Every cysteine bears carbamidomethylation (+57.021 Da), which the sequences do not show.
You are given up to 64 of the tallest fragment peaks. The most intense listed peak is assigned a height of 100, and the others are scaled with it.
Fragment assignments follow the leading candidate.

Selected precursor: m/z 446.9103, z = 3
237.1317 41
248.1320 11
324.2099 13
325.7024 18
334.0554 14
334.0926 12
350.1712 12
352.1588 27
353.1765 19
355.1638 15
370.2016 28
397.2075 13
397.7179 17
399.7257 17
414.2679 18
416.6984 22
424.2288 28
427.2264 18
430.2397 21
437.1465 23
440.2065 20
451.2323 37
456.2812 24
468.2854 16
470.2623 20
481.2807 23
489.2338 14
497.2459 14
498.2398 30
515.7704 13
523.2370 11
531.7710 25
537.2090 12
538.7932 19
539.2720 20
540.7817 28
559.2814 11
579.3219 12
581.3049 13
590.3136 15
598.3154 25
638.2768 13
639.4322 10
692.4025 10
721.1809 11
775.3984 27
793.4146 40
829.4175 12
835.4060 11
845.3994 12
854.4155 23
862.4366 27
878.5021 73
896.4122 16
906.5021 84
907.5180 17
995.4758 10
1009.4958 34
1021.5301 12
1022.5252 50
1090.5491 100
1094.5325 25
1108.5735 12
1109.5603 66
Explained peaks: 237.1317 = b2, 352.1588 = b3, 397.2075 = b7++, 451.2323 = b4, 456.2812 = int(KDVL), 579.3219 = b5, 775.3984 = b7-H2O, 793.4146 = b7, 878.5021 = a8, 906.5021 = b8, 1021.5301 = b9, 1090.5491 = b10-H2O, 1108.5735 = b10
Candidate: VHDVKDVLDSVL
How sure: very high
Mods: none; Molecular formula: C59H99N15O20; Precursor error: -7.5 ppm; Matched intensity: 34%; Observed mass: 1337.709 Da; Peptide ends: one end was not made by the enzyme; Order taken from the database: V1-H2, D6-V7, V11-L12

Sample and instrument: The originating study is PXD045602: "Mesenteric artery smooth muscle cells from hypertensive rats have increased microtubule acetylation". The biological source of the sample is Rattus norvegicus. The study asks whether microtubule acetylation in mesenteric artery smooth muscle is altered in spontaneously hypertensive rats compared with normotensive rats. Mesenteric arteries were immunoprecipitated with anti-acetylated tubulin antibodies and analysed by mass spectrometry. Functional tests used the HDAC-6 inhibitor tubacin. Experimental condition: material: mesenteric artery; extract: anti-acetylated tubulin immunoprecipitation, trypsin and Glu-C digest. The digest was prepared with trypsin. Note that the instrument was timsTOF Pro. The software merged each recognised isotope cluster into one peak at charge 1.